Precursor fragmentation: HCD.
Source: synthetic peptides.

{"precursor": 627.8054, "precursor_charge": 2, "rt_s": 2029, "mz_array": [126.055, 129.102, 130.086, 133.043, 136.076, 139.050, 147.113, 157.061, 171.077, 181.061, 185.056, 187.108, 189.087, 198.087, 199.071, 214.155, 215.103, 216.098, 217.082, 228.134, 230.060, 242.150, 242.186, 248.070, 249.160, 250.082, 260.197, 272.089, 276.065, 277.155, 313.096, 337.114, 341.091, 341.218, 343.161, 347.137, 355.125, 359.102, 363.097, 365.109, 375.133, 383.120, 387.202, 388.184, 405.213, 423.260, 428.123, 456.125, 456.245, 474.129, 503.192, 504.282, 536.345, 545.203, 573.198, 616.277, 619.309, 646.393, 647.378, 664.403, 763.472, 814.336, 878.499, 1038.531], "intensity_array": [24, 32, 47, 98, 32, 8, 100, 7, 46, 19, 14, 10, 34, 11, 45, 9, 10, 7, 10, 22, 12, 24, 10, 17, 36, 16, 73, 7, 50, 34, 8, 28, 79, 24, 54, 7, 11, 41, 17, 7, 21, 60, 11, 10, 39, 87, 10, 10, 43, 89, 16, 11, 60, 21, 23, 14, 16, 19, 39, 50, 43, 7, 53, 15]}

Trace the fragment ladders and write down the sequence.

For the precursor at m/z 627.8054 in charge state 2+, the neutral mass is 1253.596 Da.

Stepping through the y ions from the C-terminus, beginning from water plus a proton (19.018):
y1 147.113: +128.095 = K
y2 260.197: +113.084 = L/I
y3 423.260: +163.063 = Y
y4 536.345: +113.085 = L/I
y5 664.403: +128.058 = Q
y6 763.472: +99.069 = V
y7 878.499: +115.027 = D
y8 1038.531: +160.032 = C(+57.02)
How far from the last y ion to MH+? 216.07 = perhaps D + T, or E + S (order unknown)

Together the steps give (216.07 Da)C[Carbamidomethyl]DVQLYLK, with each open stretch written as its mass. L = Leu or Ile.

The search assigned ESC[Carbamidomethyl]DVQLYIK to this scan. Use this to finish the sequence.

- ES: calculated 216.075, observed 216.07
Its calculated mass is 1253.596 Da, and the precursor gives 1253.596.

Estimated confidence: confident, 99%
Fragment assignments:
147.113 y1
260.197 y2
423.260 y3
536.345 y4
664.403 y5
763.472 y6
878.499 y7
1038.531 y8
217.082 b2
129.102 y1-H2O
130.086 y1-NH3
242.186 y2-H2O
647.378 y5-NH3
199.071 b2-H2O
359.102 b3-H2O
474.129 b4-H2O
573.198 b5-H2O
814.336 b7-H2O
189.087 a2
187.108 int. DV-CO
214.155 int. QL-CO
215.103 int. DV
228.134 int. VQ
230.060 int. SC[Carbamidomethyl]-H2O
242.150 int. QL
248.070 int. SC[Carbamidomethyl]
249.160 int. LY-CO
276.065 int. C[Carbamidomethyl]D
277.155 int. LY
341.218 int. VQL
343.161 int. DVQ
363.097 int. SC[Carbamidomethyl]D
375.133 int. C[Carbamidomethyl]DV
405.213 int. QLY
456.245 int. DVQL
503.192 int. C[Carbamidomethyl]DVQ
504.282 int. VQLY
133.043 immonium C(cam)
136.076 immonium Y